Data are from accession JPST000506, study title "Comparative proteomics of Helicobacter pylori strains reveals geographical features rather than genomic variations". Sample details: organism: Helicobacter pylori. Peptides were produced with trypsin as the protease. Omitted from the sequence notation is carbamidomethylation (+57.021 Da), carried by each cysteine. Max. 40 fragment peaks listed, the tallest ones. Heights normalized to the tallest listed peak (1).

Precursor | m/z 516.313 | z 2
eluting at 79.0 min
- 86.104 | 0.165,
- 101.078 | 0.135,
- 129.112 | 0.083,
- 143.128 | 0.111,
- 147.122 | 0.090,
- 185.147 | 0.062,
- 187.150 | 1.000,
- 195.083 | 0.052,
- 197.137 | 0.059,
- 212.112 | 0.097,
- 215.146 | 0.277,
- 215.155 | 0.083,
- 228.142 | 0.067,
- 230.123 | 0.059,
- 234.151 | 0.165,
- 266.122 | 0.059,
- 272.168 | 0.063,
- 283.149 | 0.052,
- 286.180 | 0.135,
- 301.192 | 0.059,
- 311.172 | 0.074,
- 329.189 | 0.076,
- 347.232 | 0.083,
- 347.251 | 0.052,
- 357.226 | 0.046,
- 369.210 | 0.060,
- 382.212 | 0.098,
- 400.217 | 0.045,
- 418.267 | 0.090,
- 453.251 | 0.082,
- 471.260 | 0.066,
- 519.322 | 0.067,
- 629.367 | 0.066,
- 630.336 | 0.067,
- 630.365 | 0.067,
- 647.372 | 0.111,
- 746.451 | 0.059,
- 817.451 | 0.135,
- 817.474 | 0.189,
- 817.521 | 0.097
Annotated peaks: 234.151 (y2) | 347.232 (y3) | 418.267 (y4) | 519.322 (y5) | 647.372 (y6) | 746.451 (y7) | 817.474 (y8) | 286.180 (b3) | 629.367 (y6-H2O) | 630.336 (y6-NH3)
Best hit: TLAVQTALSK
Match confidence: 0.99
Elemental formula: C45H82N12O15 | Monoisotopic mass: 1030.6023 Da | Cleavages seen: 7 of 9 | From protein: DNA-binding protein HU (EGW01_05650, A0A2T6W2C3) | Precursor neutral mass: 1030.611 Da